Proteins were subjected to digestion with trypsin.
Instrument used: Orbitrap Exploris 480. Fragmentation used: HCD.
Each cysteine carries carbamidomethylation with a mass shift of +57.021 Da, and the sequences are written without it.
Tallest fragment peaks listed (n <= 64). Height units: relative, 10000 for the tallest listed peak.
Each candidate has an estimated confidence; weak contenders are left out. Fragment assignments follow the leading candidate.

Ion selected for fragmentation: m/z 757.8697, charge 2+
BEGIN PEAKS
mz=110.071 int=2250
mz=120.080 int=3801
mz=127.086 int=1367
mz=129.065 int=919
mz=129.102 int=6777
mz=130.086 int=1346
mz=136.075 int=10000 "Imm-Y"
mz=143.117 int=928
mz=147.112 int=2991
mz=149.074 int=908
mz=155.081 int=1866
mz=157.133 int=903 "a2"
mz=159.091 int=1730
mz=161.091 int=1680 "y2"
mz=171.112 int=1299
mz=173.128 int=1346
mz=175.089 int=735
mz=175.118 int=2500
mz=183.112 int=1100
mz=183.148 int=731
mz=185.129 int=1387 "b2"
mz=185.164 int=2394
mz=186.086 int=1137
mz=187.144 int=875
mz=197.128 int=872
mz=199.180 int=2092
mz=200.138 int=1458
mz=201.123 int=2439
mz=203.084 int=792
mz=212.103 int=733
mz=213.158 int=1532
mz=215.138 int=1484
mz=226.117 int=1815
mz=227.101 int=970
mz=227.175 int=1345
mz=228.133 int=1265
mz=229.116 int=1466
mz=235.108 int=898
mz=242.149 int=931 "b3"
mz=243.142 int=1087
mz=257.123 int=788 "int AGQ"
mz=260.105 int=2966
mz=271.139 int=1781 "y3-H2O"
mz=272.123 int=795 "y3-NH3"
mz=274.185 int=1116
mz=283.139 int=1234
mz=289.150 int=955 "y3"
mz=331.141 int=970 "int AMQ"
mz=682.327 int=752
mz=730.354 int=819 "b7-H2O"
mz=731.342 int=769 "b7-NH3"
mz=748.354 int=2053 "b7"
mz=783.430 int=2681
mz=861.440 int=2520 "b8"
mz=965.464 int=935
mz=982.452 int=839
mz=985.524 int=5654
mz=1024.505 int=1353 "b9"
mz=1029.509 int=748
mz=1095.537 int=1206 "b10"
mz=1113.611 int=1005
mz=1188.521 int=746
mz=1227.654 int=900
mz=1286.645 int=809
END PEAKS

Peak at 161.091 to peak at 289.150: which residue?
Gap 128.059: glutamine (Q), residue mass 128.059.

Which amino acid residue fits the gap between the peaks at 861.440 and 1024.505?
That is a gap of 163.065, so it matches tyrosine (Y) (residue mass 163.063).

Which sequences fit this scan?
IAGQQSYIYAMQAA (prob. 0.99)

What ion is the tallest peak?
m/z 136.075 = Imm-Y; the immonium ion of tyrosine.

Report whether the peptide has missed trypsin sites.
No missed cleavages.

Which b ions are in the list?
b2, b3, b7, b8, b9 and b10.